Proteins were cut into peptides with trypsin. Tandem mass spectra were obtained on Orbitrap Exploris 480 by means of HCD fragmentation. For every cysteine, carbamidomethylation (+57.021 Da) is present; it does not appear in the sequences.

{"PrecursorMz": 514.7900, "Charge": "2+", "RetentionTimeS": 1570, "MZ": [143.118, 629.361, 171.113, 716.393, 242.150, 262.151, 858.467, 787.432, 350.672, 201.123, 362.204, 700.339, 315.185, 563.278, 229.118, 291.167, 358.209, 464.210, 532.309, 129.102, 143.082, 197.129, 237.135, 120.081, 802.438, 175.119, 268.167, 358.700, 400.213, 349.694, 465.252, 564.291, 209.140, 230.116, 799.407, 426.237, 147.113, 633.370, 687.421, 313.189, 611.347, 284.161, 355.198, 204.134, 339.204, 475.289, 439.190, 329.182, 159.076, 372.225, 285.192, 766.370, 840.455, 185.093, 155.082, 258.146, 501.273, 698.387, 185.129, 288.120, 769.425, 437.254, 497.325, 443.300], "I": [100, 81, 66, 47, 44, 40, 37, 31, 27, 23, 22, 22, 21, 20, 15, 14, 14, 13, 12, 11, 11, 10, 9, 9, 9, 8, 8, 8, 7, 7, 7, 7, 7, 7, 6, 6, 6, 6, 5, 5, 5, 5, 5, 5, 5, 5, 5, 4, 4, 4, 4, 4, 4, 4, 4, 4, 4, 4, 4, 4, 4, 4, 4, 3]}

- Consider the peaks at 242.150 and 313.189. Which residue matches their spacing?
  The residue matching the gap of 71.039 is alanine (A), residue mass 71.037.

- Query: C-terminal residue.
  Lysine, symbol K.

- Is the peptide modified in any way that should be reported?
  Modifications to report: none.

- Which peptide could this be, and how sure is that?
  GLAASPGIASGK - 0.99

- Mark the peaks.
  y1-H2O (129.102) | internal AA (143.082) | a2 (143.118) | y1 (147.113) | internal PG (155.082) | internal AS (159.076) | b2 (171.113) | internal SP (185.093) | internal LA (185.129) | y2 (204.134) | b3 (242.150) | y6-NH3^2 (258.146) | internal PGI (268.167) | a4 (285.192) | y3 (291.167) | b4 (313.189) | y7^2 (315.185) | internal GIAS (329.182) | internal PGIA (339.204) | y8-H2O^2 (349.694) | internal SPGI (355.198) | y8^2 (358.700) | y4 (362.204) | internal PGIAS (426.237) | y5 (475.289) | y6 (532.309) | y7-H2O (611.347) | y7 (629.361) | y8-H2O (698.387) | y8 (716.393) | y9-H2O (769.425) | y9 (787.432) | y10-H2O (840.455) | y10 (858.467)